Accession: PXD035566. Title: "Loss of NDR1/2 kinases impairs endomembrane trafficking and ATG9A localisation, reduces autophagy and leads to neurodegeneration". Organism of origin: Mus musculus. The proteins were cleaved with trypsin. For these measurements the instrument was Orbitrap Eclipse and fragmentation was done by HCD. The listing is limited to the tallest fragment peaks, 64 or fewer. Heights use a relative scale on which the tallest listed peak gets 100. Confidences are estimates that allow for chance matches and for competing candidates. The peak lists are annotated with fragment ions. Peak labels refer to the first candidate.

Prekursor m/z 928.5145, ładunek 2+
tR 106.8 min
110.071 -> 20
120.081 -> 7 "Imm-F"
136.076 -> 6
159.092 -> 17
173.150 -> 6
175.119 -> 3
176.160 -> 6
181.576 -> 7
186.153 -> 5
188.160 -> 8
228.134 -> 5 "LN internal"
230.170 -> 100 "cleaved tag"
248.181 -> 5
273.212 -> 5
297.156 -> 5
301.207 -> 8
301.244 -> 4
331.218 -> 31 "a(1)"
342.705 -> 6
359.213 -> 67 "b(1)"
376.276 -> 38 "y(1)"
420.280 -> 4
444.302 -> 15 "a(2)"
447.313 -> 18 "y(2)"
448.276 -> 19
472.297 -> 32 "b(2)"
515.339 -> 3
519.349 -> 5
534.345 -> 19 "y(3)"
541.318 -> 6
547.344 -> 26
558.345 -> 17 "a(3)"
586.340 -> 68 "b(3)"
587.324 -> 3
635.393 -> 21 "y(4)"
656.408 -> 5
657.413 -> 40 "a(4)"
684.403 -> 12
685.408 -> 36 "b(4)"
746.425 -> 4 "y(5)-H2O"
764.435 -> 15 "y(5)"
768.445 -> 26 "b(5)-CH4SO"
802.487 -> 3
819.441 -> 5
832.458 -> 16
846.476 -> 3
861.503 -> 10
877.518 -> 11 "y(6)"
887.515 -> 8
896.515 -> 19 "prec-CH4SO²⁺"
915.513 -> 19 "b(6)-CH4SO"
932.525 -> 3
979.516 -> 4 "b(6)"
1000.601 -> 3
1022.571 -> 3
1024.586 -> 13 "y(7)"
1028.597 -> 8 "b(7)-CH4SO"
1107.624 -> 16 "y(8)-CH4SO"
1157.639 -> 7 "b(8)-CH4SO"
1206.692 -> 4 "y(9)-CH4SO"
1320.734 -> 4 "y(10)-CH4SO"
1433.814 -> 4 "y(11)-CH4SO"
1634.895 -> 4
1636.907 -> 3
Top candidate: [TMT6plex]-ELNVM[Oxidation]FIETSAK[TMT6plex]
Match confidence: 99%
Alternatives: none in contention
Modified residues: a TMT 6/10/11-plex tag on the N-terminus, oxidation on M5 and a TMT 6/10/11-plex tag on K12
Theoretical neutral mass: 1855.0167 Da
Precursor error: -1.2 ppm
Bond coverage: 11 of 11
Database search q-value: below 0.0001
From protein: Ras-related protein Rab-6A (Rab6a, P35279)
Protein's organism: Mus musculus
Residues the ladder does not order: none